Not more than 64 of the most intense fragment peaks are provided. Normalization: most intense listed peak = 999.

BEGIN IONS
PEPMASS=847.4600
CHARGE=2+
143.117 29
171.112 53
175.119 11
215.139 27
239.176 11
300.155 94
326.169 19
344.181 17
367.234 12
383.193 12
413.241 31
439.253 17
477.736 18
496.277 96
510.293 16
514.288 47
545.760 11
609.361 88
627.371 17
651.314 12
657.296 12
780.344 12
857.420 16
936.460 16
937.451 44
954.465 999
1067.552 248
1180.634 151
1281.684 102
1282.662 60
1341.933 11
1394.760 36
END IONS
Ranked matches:
1. AVELTLIPTVSHEER 0.99
Modifications: none
Bonds covered: 9 of 14
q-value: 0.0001
Observed mass: 1692.905 Da
Explained peaks:
143.12	a2
171.11	b2
175.12	y1
215.14	int LT
300.16	b3
326.17	int ELT-H2O
344.18	int ELT
413.24	b4
477.74	y8 2+
496.28	b5-H2O
514.29	b5
609.36	b6-H2O
627.37	b6
651.31	int PTVSHE
657.30	y5
857.42	y7
936.46	y8-H2O
954.47	y8
1067.55	y9
1180.63	y10
1281.68	y11
1394.76	y12

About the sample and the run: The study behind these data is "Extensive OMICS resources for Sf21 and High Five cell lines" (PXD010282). Organisms in this study: Spodoptera frugiperda and Trichoplusia ni. Recorded for this sample: strain: High Five; material: cells; extract: tryptic peptides, high pH reversed-phase prefractionated; method: MaxQuant Andromeda peak list, HCD FTMS. Digestion protease: trypsin. The peak lists were processed by MaxQuant, which moves fragments of known charge to their 1+ m/z.